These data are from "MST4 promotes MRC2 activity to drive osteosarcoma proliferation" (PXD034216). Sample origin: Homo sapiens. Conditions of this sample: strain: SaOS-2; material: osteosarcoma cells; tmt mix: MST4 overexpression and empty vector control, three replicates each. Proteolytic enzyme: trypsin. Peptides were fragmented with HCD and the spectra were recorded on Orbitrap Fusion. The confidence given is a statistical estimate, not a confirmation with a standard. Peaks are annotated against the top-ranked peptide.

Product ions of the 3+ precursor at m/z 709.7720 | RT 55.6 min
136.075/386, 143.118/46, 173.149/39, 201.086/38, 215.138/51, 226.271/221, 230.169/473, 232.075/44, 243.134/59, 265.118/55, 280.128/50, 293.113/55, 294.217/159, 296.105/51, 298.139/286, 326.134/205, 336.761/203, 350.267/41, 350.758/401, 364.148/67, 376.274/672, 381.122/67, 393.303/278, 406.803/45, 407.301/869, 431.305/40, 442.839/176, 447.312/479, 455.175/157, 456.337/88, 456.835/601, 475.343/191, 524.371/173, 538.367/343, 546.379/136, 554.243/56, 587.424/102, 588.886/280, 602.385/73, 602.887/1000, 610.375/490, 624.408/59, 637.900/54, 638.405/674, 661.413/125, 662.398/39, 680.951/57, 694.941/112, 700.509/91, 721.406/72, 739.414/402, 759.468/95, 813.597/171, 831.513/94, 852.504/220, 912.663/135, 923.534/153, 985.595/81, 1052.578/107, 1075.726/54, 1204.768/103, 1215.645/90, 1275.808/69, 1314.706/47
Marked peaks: imm Y 136.075; int(EA) 201.086; int(LE-28) 215.138; whole tag 230.169; int(LE) 243.134; int(YE-28) 265.118; int(YE) 293.113; b1(2+) 294.217; b2(2+) 350.758; int(YEA) 364.148; y1 376.274; b3(2+) 407.301; y2 447.312; b4(2+) 456.835; b5(2+) 538.367; b1 587.424; b6(2+) 602.887; y3 610.375; b7(2+) 638.405; b8(2+) 694.941; b2 700.509; y4-18 721.406; y4 739.414; b9(2+) 759.468; b3 813.597; y5 852.504; b4 912.663; y6 923.534; y7 1052.578; b5 1075.726; b6 1204.768; y8 1215.645; b7 1275.808; y9 1314.706
Peptide: (tmt)-K(tmt)LLVYEALEYAK(tmt)
Certainty: 0.99
Elemental formula: C93[13C]12H170N17[15N]3O25
Share of listed intensity explained: 72%
Backbone bonds with an ion: 11 of 11
Protein's organism: Homo sapiens
Order not shown by the fragments: none